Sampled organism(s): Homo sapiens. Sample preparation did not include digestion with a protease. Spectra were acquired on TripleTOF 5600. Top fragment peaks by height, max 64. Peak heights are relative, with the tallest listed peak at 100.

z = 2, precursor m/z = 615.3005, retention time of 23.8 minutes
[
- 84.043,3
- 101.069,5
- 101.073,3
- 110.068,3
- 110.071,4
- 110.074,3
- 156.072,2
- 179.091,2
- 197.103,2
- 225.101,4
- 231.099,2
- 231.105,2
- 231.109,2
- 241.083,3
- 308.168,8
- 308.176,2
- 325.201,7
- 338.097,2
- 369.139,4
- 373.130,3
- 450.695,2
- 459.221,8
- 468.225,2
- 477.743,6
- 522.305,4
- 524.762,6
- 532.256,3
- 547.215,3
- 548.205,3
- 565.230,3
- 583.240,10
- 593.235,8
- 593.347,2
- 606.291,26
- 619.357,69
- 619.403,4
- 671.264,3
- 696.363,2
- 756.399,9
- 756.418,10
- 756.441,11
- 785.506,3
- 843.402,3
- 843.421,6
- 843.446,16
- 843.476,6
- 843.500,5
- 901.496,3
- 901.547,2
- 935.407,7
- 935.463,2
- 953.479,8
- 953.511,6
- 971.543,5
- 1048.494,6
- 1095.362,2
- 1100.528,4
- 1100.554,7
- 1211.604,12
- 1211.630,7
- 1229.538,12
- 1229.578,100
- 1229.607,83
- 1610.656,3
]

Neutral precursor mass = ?
1228.586 Da, which is the difference m/z − 1.00728 multiplied by 2.

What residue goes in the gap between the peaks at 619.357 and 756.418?
It works out to 137.061, which fits histidine (H) (residue mass 137.059).

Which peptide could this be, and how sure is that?
EEQSHPARLY
Assignment confidence: 99%

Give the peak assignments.
* 110.071 = Imm-H
* 231.099 = a2
* 241.083 = b2-18
* 325.201 = internal-PAR
* 369.139 = b3-18
* 459.221 = b8-18^2
* 468.225 = b8^2
* 477.743 = y8-17^2
* 522.305 = y4
* 524.762 = b9^2
* 593.235 = b5-18
* 606.291 = prec-18^2
* 619.357 = y5
* 756.418 = y6
* 843.446 = y7
* 953.511 = y8-18
* 1100.554 = y9

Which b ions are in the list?
b8 and b9.

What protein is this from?
GATOR1 complex protein NPRL2 (NPRL2, Q8WTW4), residues 336 to 345.

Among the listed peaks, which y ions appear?
y4, y5, y6, y7 and y9.